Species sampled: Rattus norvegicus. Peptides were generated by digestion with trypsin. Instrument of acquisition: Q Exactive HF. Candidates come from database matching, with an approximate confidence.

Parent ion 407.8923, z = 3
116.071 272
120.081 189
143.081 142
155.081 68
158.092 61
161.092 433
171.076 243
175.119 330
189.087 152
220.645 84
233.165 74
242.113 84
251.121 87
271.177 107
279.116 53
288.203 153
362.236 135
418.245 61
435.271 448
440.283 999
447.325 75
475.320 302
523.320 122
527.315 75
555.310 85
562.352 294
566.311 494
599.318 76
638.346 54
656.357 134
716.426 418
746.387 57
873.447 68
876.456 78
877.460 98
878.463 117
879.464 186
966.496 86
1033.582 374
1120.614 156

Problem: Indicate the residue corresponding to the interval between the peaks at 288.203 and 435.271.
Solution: The difference is 147.068, which corresponds to phenylalanine (F), residue mass 147.068.

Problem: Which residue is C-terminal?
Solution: The residue is arginine (R).

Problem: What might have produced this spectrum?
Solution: [TMTpro]-TSYMFLR [firm]

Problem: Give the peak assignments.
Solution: 175.12 [y(1)], 288.20 [y(2)], 435.27 [y(3)], 566.31 [y(4)], 656.36 [b(3)], 158.09 [y(1)-NH3], 271.18 [y(2)-NH3], 418.25 [y(3)-NH3], 638.35 [b(3)-H2O], 120.08 [Imm-F]

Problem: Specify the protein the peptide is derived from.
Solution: Protein-serine/threonine kinase (Pdk3, A6IPZ9), residues 44 to 50.